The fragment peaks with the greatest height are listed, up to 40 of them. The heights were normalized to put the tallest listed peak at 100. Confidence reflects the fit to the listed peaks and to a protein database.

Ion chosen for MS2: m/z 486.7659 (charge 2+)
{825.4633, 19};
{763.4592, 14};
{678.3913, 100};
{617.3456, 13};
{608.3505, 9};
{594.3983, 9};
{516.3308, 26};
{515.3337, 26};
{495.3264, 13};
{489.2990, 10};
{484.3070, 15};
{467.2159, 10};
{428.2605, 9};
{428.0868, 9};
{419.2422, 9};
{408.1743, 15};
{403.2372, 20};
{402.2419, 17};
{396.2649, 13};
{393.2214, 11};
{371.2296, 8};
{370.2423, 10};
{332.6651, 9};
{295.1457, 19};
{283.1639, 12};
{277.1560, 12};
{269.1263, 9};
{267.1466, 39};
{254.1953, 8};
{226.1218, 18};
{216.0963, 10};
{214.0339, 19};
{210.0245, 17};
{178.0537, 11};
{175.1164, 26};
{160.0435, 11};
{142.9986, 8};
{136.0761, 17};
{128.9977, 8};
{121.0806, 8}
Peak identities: 175.1164 [y_1] | 402.2419 [y_3] | 515.3337 [y_4] | 678.3913 [y_5] | 825.4633 [y_6] | 295.1457 [b_2] | 267.1466 [a_2] | 277.1560 [internal YL] | 136.0761 [imm(Y)]
Best candidate: FFYLVQR
Posterior probability: 0.90
Not ruled out: FFKDLFR (confidence 0.05)
Different peptides fit this precursor.
Mods: none; Mass error: -5.8 ppm; Share of listed intensity explained: 43%; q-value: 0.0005; Protein: Jumonji domain-containing protein (CHLRE_17g709550v5, A0A2K3CPJ4); Organism: Chlamydomonas reinhardtii; Observed mass: 971.517 Da

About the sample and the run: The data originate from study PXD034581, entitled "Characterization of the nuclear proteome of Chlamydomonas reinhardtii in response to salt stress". The sample was taken from Chlamydomonas reinhardtii. The sample: strain: CC-503 cw92 mt+; material: cells; extract: nuclear proteins; medium: TAP medium; time: 24 h. Proteolytic enzyme: trypsin. Tandem mass spectra were obtained on maXis.